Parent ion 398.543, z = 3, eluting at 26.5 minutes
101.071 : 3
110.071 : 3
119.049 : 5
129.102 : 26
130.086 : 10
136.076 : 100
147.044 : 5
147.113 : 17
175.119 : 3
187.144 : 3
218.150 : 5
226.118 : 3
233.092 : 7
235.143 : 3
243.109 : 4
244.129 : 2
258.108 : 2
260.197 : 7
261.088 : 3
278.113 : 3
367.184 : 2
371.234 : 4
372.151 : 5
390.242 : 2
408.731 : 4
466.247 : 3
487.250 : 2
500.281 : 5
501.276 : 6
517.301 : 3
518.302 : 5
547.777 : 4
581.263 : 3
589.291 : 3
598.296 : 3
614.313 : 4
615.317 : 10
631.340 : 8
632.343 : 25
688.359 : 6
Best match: VYDKVQNEAK
Chance of being right: 0.99
Mods: none; Calculated monoisotopic mass: 1192.6088 Da; Bond coverage: 7 of 9; From protein: Long-chain-fatty-acid--CoA ligase 5 (Acsl5, Q8JZR0)
Assigned peaks: 136.076 -> imm. Y, 129.102 -> y1-H2O, 147.113 -> y1, 130.086 -> y1-NH3, 688.359 -> y6, 218.150 -> y2, 372.151 -> internal-QNE, 243.109 -> internal-QN, 408.731 -> y7^2+, 547.777 -> y9^2+, 235.143 -> a2, 589.291 -> y5, 466.247 -> y8^2+, 101.071 -> imm. Q, 244.129 -> internal-DK

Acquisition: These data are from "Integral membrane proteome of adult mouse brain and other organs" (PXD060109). Species sampled: Mus musculus. Sample details: genotype: wild type; material: spleen; extract: integral membrane fraction (carbonate-extracted); time: adult. The digesting enzyme was trypsin.